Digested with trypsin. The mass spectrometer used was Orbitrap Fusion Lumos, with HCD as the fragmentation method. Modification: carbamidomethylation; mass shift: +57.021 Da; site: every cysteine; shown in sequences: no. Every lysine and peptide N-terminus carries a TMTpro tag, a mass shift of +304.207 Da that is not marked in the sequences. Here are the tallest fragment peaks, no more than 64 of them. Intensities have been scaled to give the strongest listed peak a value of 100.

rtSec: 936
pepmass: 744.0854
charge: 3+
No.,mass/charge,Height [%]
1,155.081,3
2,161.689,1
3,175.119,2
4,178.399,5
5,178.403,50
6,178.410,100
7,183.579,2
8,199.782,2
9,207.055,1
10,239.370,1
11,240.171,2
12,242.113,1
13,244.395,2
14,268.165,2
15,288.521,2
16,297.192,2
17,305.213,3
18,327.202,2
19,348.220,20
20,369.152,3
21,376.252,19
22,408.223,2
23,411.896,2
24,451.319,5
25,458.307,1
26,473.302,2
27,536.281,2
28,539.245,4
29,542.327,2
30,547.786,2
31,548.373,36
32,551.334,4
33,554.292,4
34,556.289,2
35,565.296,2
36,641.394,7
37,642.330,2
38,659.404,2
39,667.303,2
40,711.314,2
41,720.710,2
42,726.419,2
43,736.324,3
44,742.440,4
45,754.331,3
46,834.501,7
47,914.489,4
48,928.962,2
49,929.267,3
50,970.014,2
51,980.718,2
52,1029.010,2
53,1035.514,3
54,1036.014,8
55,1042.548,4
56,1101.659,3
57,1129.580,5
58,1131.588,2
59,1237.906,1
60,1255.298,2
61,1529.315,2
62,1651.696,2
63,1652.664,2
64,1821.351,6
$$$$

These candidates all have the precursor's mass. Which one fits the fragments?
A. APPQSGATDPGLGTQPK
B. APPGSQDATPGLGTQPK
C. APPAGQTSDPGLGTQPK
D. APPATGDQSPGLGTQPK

Candidate D: APPATGDQSPGLGTQPK. b and y ions matched to peaks: 8 for A, 8 for B, 9 for C and 12 for D.

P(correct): 99%
Peak labels: y2 at 548.373; b1 at 376.252; b4 at 641.394; y5 at 834.501; b9 at 1129.580; y1 at 451.319; y8++ at 551.334; internal PGLGTQ at 554.292; internal PPATGD at 539.245; b7 at 914.489; b8 at 1042.548; b5 at 742.440; cleaved tag at 305.213; y8 at 1101.659; y8-H2O++ at 542.327; internal PGL at 268.165; y3-NH3 at 659.404; b2 at 473.302; internal SPG at 242.113